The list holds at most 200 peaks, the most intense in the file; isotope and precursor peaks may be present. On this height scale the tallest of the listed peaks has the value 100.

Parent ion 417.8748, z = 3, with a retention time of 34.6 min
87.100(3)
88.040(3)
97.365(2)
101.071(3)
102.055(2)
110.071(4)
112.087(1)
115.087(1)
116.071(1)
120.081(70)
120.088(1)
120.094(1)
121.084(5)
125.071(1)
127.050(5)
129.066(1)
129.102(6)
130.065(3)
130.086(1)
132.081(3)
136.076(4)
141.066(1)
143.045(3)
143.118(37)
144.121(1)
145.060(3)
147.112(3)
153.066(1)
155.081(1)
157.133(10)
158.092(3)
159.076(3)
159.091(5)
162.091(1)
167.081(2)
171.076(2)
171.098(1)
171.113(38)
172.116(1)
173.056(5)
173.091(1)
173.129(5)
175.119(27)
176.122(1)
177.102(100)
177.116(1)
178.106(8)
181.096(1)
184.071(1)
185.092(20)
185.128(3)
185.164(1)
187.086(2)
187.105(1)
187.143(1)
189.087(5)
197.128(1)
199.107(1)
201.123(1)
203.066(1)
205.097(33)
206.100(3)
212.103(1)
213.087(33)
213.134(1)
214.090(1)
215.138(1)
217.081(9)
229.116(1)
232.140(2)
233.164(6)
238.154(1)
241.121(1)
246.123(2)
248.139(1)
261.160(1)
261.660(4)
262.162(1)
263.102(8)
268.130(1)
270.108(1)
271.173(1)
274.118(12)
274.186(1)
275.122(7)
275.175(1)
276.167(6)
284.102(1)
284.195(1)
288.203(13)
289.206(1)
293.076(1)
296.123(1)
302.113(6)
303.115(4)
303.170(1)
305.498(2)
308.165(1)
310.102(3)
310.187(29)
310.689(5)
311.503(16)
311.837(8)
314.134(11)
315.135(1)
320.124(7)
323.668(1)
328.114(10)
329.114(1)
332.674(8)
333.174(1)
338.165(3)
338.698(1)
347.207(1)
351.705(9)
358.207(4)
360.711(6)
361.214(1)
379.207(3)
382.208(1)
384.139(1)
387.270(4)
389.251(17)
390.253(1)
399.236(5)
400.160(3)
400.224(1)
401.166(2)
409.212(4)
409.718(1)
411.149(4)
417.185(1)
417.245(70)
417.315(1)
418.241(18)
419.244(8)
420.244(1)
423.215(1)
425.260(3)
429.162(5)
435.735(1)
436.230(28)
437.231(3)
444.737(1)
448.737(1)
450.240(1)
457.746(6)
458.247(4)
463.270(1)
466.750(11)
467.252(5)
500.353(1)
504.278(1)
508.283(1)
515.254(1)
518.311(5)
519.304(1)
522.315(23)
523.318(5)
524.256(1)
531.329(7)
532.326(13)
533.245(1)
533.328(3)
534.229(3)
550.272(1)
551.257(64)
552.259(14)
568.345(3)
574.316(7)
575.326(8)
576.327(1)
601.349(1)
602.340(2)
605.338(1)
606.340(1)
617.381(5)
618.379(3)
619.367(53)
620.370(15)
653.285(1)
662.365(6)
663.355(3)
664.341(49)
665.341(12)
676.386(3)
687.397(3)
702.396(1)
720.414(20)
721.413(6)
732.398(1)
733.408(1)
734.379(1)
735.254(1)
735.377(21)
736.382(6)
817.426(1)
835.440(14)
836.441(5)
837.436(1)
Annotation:
- y1, 175.119
- y2, 288.203
- y3, 425.260
- y3^2, 213.134
- y4, 522.315
- y4^2, 261.660
- y5, 619.367
- y5^2, 310.187
- y6, 720.414
- y6^2, 360.711
- y7, 835.440
- y8^2, 466.750
- y8^3, 311.503
- b2, 205.097
- b3, 320.124
- y1-NH3, 158.092
- y2-NH3, 271.173
- y5-NH3, 602.340
- y6-H2O^2, 351.705
- y7-H2O, 817.426
- y8-H2O^2, 457.746
- y9-H2O^2, 515.254
- b2-H2O, 187.086
- b3-H2O, 302.113
- a2, 177.102
- internal TP-CO, 171.113
- internal TP-H2O, 181.096
- internal DP-CO, 185.092
- internal DT-CO, 189.087
- internal TP, 199.107
- internal DP, 213.087
- internal DT, 217.081
- internal FD, 263.102
- internal PDT-H2O, 296.123
- internal PDT, 314.134
- internal DPD, 328.114
- internal DPDT, 429.162
- D immonium, 88.040
- H immonium, 110.071
- R-NH3 immonium, 112.087
- F immonium, 120.081
- F immonium isotope, 121.084
- internal TP-CO isotope, 172.116
- y1 isotope, 176.122
- a2 isotope, 178.106
- b2 isotope, 206.100
- internal DP isotope, 214.090
- y4^2 isotope, 262.162
- y2 isotope, 289.206
- y5^2 isotope, 310.689
- y8^3 isotope, 311.837
- internal PDT isotope, 315.135
- internal DPD isotope, 329.114
- y6^2 isotope, 361.214
- y8-H2O^2 isotope, 458.247
- y8^2 isotope, 467.252
- y4 isotope, 523.318
- y5 isotope, 620.370
- y6 isotope, 721.413
- y7 isotope, 836.441
Sequence: GFDPDTPPHLR - 99%
Mods: none
Precursor error: -1.4 ppm
Bond coverage: 9 of 10
Source protein: Glutamine--fructose-6-phosphate transaminase (Pden_2476, A1B4W9)
Organism: Paracoccus denitrificans
Precursor neutral mass: 1250.603 Da
Order not fixed by the main ion series: G1-F2

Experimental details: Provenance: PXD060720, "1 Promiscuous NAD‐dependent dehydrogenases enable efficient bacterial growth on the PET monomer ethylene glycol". Sampled organism(s): Paracoccus denitrificans SD1. The sample: material: cells. Digestion of the proteins employed trypsin. Acquisition: HCD on Orbitrap Exploris 480.